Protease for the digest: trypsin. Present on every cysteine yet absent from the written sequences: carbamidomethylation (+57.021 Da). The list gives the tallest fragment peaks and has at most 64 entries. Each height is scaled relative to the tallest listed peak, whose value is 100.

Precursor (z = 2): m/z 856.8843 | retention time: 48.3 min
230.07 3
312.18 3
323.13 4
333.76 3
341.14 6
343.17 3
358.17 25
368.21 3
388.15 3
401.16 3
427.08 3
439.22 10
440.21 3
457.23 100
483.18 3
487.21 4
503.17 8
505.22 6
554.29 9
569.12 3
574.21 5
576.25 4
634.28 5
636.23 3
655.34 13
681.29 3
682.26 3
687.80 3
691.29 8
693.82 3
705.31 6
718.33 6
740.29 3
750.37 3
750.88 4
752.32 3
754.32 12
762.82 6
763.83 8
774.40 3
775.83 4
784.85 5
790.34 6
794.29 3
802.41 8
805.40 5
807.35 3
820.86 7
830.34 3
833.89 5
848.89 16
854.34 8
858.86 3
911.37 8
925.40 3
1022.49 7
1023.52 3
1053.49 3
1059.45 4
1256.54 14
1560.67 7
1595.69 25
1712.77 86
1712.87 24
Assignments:
y5: 505.22
y6: 576.25
y7: 691.29
y8: 854.34
y9: 911.37
y12: 1256.54
b2: 230.07
b3: 358.17
b4: 457.23
b5: 554.29
b6: 655.34
b7: 802.41
b9: 1022.49
b13++: 705.31
b14++: 762.82
b15: 1595.69
y5-H2O: 487.21
b4-H2O: 439.22
b4-NH3: 440.21
b14-NH3++: 754.32
precursor: 1712.77
DANS internal: 388.15
FGYD internal: 483.18
PTFGYD internal: 681.29
Peptide: DNKVPTFGYDANSDAV 99%
Calculated monoisotopic mass: 1711.7689 Da; Precursor mass error: -8.7 ppm; Observed mass: 1711.754 Da